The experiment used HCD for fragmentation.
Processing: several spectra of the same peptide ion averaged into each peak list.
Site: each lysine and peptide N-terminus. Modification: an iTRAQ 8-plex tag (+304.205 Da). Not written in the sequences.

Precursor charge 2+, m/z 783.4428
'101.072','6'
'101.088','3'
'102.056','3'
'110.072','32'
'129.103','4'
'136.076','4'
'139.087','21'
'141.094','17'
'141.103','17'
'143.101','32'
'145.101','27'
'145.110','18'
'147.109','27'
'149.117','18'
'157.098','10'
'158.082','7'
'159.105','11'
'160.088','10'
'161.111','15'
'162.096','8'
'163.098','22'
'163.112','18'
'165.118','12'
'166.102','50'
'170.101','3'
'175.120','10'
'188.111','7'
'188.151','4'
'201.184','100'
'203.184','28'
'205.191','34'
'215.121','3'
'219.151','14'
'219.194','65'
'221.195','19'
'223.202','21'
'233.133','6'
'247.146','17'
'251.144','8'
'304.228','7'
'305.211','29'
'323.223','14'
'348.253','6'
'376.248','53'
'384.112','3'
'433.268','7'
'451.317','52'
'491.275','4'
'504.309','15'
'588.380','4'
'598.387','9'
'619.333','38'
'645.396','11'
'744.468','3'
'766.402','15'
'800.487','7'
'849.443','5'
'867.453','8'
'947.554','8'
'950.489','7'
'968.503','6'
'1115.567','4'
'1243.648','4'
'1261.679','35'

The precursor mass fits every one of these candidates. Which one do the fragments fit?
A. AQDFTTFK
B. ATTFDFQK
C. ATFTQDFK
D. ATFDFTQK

Option A. Number of matched b and y ions: 11 for A, 3 for B, 5 for C and 3 for D.

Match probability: 0.99
Interpreted peaks: [(101.072, "immonium Q"), (305.211, "whole tag"), (348.253, "a1"), (376.248, "b1"), (451.317, "y1"), (504.309, "b2"), (598.387, "y2"), (619.333, "b3"), (766.402, "b4"), (800.487, "y4"), (849.443, "b5-H2O"), (867.453, "b5"), (947.554, "y5"), (950.489, "b6-H2O"), (968.503, "b6"), (1115.567, "b7")]